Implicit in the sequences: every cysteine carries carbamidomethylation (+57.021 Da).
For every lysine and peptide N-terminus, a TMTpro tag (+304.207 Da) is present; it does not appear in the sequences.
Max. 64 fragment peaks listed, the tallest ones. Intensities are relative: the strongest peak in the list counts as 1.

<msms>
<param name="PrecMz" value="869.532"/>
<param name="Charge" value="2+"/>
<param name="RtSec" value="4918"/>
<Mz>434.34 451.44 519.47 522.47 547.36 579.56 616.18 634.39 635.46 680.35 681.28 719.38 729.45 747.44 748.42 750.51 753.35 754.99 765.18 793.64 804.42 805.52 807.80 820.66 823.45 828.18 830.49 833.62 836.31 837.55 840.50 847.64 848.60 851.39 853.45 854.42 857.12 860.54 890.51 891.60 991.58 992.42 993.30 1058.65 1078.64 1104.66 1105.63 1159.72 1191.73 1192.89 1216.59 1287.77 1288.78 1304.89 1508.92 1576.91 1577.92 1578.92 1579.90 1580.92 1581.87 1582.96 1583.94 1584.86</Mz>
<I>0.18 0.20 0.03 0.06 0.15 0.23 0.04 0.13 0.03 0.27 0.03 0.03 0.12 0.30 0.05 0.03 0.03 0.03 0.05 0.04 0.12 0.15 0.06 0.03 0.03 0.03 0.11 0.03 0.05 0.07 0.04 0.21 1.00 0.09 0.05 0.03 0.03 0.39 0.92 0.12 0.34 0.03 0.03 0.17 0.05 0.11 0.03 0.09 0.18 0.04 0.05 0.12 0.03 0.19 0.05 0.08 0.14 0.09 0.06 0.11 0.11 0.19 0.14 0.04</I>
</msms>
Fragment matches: b1 434.34; y1 451.44; a2 519.47; y2 522.47; b2 547.36; y3 579.56; b3-18 616.18; b3 634.39; b3 isotope 635.46; y4 680.35; y4 isotope 681.28; a4 719.38; b4-18 729.45; b4 747.44; b4 isotope 748.42; y5 793.64; b5-18 830.49; b5 848.60; p-18^2+ 860.54; y6 890.51; y6 isotope 891.60; y7 991.58; y7 isotope 992.42; b7 1058.65; y8 1104.66; y8 isotope 1105.63; b8 1159.72; y9 1191.73; y9 isotope 1192.89; b9 1216.59; b10 1287.77; b10 isotope 1288.78; y10 1304.89
Likeliest peptide: ELSLTPITGAK (99%)
Mods: only the fixed ones; Elemental formula: C66[13C]14H138N14[15N]4O23; Theoretical neutral mass: 1737.0533 Da; Bonds covered: 10 of 10; From protein: Protein Wiz (WIZ, O95785); Location: 1333-1343; Taxon: Homo sapiens; Neutral mass: 1737.049 Da

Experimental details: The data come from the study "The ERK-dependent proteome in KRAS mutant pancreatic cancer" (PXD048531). Origin (species): Homo sapiens. Sample details: material: cultured cells; health: pancreatic ductal adenocarcinoma (KRAS mutant); extract: total peptides (global proteome); multiplexed conditions: SCH772984 1 uM vs vehicle (DMSO), 1 h and 24 h; fraction: 15. Proteolysis: trypsin. Mass spectrometer Orbitrap Fusion Lumos, fragmentation CID. Fragment masses are of low resolution, good to about 0.5 m/z.